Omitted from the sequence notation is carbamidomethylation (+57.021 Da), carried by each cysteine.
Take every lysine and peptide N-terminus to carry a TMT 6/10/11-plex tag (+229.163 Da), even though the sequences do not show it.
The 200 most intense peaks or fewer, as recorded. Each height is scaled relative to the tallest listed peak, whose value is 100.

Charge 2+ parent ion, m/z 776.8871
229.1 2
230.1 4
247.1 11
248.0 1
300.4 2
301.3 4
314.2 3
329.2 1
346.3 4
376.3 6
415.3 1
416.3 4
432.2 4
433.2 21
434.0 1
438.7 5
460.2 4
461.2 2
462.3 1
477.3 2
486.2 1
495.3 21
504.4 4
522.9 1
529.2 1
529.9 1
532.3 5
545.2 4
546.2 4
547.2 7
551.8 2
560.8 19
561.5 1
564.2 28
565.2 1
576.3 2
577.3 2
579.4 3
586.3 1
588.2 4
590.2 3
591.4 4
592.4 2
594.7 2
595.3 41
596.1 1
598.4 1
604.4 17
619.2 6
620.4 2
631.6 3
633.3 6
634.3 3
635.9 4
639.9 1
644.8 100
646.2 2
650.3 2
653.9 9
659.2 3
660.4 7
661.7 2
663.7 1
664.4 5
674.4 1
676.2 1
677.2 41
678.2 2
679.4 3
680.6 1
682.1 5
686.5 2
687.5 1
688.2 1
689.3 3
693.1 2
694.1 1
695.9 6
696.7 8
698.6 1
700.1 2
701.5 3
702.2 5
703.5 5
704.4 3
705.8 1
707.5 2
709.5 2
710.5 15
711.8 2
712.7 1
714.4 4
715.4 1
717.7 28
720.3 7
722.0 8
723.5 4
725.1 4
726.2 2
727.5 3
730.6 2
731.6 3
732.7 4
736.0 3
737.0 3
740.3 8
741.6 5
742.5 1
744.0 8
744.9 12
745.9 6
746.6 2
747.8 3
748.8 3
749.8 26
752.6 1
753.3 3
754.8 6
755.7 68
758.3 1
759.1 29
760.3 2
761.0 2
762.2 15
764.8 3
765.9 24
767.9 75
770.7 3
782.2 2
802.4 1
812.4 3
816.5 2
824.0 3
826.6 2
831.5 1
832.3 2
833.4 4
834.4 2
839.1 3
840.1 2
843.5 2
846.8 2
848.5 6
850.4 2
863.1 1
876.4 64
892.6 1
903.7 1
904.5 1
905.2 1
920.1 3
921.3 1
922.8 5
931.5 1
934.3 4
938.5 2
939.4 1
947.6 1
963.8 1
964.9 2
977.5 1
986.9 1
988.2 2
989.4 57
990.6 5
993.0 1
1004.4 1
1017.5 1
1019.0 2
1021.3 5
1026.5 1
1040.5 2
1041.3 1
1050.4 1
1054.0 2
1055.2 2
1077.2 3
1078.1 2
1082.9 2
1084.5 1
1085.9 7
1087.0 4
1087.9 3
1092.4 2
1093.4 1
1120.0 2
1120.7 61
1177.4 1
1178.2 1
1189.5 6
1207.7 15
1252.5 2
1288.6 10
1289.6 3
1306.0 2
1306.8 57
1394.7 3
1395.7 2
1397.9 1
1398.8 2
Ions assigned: 767.9: precursor-H2O(2+), 876.4: b7, 1120.7: b9, 1306.8: b11, 989.4: b8, 677.2: y6, 564.2: y5, 433.2: y4 or a2, 1207.7: b10, 247.1: y2, 1288.6: b11-H2O, 547.2: y5-NH3, 720.3: b5, 1189.5: b10-H2O, 532.3: b3, 990.6: b8 iso1, 833.4: y8, 301.3: b1, 230.1: y2-NH3, 346.3: y3, 591.4: a4, 504.4: a3, 1289.6: b11-H2O iso1, 678.2: y6 iso1, 1252.5: y12, 834.4: y8 iso1, 565.2: y5 iso1
Possible identities:
1. ACASTGVIMSVNN	0.99
Modified residues: only the fixed ones; Theoretical neutral mass: 1551.7588 Da; Bonds covered: 8 of 12; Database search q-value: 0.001; Organism: Mus musculus; Precursor neutral mass: 1551.760 Da; Order not fixed by the main ion series: C2-A3, S4-T5, G6-V7

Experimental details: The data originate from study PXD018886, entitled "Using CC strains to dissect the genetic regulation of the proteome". The sample originates from Mus musculus. The sample: material: liver; strain: Collaborative Cross inbred strains (mixed); mixed: 10 Collaborative Cross mice of both sexes plus pooled reference channel. Enzyme used for proteolysis: trypsin. Acquisition details: instrument Orbitrap Fusion Lumos, fragmentation CID. Fragments were measured at unit resolution, so match them within 0.5 m/z.